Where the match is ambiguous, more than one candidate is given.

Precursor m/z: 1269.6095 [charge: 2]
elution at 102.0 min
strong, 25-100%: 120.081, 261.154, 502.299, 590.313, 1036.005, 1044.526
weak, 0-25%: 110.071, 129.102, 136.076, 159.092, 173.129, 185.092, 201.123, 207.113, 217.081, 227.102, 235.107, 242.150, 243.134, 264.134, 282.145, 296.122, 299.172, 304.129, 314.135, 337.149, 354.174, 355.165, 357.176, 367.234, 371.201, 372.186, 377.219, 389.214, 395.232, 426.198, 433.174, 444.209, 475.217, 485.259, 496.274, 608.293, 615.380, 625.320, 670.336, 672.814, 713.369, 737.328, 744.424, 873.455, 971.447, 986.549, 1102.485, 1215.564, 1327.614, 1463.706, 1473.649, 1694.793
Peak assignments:
- y18^2+, 1044.526
- y4, 502.299
- y2, 261.154
- y18-17^2+, 1036.005
- immonium F, 120.081
- int. PPS, 282.145
- b3-18, 304.129
- y3-17, 372.186
- y3, 389.214
- y6, 744.424
- int. SEP, 314.135
- int. LQ, 242.150
- y8, 986.549
- y7, 873.455
- y5, 615.380
- int. PS, 185.092
- int. SEP-18, 296.122
- y3-18, 371.201
- int. LE, 243.134
- y1-18, 129.102
- int. PPSLT, 496.274
- a2, 207.113
- int. SL, 201.123
- b2, 235.107
- y12, 1463.706
- int. SE, 217.081
- int. PPSLTE, 625.320
- b4-18, 433.174
- int. LEEI, 485.259
- int. PPS-18, 264.134
- int. EP, 227.102
- int. SL-28, 173.129
Candidate peptides:
1. FSSEPPSLTESMQMLEEILQNK (fairly confident, 90%)
Modified residues: none
Molecular formula: C109H176N26O39S2
Bond coverage: 10 of 21
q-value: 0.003
Taxon: Drosophila melanogaster
Measured neutral mass: 2537.204 Da
Order taken from the database: F1-S2, S3-E4, P5-E10, S11-M14, N21-K22

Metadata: This one is from Drosophila melanogaster. Peptides were generated by digestion with trypsin. Tandem mass spectra were obtained on Q Exactive by means of HCD fragmentation.